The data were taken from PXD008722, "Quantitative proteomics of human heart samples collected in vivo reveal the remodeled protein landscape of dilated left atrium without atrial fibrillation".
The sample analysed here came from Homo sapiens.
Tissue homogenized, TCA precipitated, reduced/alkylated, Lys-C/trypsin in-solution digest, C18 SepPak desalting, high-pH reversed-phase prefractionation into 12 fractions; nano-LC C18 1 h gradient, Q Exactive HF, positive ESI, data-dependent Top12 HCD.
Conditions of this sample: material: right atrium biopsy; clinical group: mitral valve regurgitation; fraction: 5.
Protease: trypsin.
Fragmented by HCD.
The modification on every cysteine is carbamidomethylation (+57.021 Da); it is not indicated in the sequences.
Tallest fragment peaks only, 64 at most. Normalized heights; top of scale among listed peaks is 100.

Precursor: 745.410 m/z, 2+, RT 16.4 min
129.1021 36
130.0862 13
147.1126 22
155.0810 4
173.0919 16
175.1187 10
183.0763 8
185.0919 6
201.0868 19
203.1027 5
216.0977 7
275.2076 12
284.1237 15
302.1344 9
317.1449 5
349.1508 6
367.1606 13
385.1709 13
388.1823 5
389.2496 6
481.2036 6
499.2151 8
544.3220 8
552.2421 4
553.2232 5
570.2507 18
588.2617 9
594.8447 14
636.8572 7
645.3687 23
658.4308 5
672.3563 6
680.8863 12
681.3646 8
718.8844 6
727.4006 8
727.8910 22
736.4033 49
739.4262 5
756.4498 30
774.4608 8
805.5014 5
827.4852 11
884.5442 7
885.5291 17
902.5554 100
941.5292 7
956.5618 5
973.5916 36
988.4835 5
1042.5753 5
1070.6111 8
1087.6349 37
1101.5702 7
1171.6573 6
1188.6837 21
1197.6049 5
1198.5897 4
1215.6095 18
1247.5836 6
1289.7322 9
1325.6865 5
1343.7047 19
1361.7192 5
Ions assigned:
129.1021 y1-H2O
130.0862 y1-NH3
147.1126 y1
173.0919 a2
183.0763 b2-H2O
185.0919 internal TT-H2O
201.0868 b2
203.1027 internal TT
216.0977 internal TN
275.2076 y2
284.1237 b3-H2O
302.1344 b3
317.1449 internal TTN
385.1709 b4-H2O
388.1823 internal ATTN
389.2496 y3
499.2151 b5-H2O
544.3220 y9++
570.2507 b6-H2O
588.2617 b6
594.8447 y10++
636.8572 y11-NH3++
645.3687 y11++
658.4308 y5
672.3563 b12++
680.8863 y12++
736.4033 prec-H2O++
756.4498 internal PFRLNK
805.5014 y6
885.5291 y7-NH3
902.5554 y7
956.5618 y8-NH3
973.5916 y8
988.4835 b9
1070.6111 y9-NH3
1087.6349 y9
1101.5702 b10
1171.6573 y10-NH3
1188.6837 y10
1197.6049 b11-H2O
1198.5897 b11-NH3
1215.6095 b11
1289.7322 y11
1325.6865 b12-H2O
1343.7047 b12
Proposed peptides:
#1 EATTNAPFRLNKK (99%)
Mods: none
Molecular formula: C65H108N20O20
Calculated mass: 1488.8049 Da
Explained intensity: 83%
Bonds covered: 12 of 12
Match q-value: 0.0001
From protein: Leukocyte elastase inhibitor (SERPINB1, P30740)
Protein's organism: Homo sapiens